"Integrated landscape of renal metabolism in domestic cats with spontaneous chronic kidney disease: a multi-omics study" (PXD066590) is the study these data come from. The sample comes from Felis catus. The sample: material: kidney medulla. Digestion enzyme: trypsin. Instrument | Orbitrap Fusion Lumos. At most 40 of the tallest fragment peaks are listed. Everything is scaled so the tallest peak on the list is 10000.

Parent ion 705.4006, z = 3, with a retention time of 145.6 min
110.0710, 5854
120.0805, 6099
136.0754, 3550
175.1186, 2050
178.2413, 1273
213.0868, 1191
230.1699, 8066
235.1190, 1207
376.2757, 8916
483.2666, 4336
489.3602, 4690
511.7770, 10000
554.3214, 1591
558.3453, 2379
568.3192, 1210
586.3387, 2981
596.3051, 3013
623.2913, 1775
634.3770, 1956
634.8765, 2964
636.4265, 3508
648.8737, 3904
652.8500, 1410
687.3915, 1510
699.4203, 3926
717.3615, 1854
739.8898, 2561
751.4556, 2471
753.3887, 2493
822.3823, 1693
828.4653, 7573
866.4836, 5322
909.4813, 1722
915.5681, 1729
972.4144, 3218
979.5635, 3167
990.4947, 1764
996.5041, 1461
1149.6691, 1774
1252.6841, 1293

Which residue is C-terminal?
Lysine [K].

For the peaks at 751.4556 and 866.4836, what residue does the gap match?
The separation is 115.0280, consistent with aspartate (D) at residue mass 115.0269.

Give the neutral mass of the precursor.
With 1.00728 as the proton mass, (m/z − 1.00728) × 3 = 2113.180 Da.

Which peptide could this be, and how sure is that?
(+229.16)-ENLIEHGLLDDFLK(+229.16)
Confidence in the match: very high, 99%
Could also be: none in contention

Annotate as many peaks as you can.
110.0710: imm(H) | 120.0805: imm(F) | 230.1699: cleaved tag | 376.2757: y1 | 483.2666: b6 2+ | 489.3602: y2 | 511.7770: b7 2+ | 558.3453: a3 | 568.3192: b8 2+ | 586.3387: b3 | 636.4265: y3 | 699.4203: b4 | 739.8898: b11 2+ | 751.4556: y4 | 828.4653: b5 | 866.4836: y5 | 979.5635: y6 | 1149.6691: y8